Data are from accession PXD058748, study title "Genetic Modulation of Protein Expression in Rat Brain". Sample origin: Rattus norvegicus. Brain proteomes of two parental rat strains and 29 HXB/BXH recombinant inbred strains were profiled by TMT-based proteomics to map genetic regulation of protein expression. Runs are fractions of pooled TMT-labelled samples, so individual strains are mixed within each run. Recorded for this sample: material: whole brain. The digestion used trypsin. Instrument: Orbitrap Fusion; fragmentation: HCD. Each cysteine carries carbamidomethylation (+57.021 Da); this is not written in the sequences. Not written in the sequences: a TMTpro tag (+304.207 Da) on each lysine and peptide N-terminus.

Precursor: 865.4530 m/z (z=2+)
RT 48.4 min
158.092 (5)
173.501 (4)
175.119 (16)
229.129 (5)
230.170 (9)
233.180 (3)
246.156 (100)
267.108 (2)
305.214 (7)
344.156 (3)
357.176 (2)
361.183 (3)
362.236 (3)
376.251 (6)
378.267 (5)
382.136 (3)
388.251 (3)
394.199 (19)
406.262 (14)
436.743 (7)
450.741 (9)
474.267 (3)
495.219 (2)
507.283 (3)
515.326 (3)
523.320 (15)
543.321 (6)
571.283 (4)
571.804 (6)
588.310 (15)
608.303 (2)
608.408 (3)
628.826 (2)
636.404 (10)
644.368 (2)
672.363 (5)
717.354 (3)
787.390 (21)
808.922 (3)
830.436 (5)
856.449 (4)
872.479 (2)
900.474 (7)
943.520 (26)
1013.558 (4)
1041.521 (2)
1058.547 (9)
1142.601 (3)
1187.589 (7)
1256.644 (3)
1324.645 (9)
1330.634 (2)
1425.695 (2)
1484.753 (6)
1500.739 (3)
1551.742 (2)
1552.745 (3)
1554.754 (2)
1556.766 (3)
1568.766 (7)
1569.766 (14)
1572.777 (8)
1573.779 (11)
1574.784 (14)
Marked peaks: 175.119 [y1 +R], 246.156 [y2 +A], 361.183 [y3 +D], 474.267 [y4 +L], 588.310 [y5 +N], 717.354 [y6 +E], 830.436 [y7 +L], 943.520 [y8 +I], 1058.547 [y9 +D], 1187.589 [y10 +E], 1324.645 [y11 +H], 406.262 [b1 +T], 543.321 [b2 +H], 672.363 [b3 +E], 787.390 [b4 +D], 900.474 [b5 +I], 1013.558 [b6 +L], 507.283 [b6++], 1142.601 [b7 +E], 571.804 [b7++], 1256.644 [b8 +N], 628.826 [b8++], 1484.753 [b10 +LD], 158.092 [y1-NH3], 229.129 [y2-NH3], 344.156 [y3-NH3], 571.283 [y5-NH3], 1041.521 [y9-NH3], 378.267 [a1], 515.326 [a2], 644.368 [a3], 872.479 [a5], 856.449 [parent-H2O++], 267.108 [int HE], 357.176 [int LEN], 382.136 [int HED], 495.219 [int HEDI], 305.214 [whole tag]
Match: THEDILENLDAR
Confidence: 0.99
Formula: C67[13C]7H121N19[15N]2O26
Intensity explained: 66%
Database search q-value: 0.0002
Species: Rattus norvegicus
Order not fixed by the main ion series: none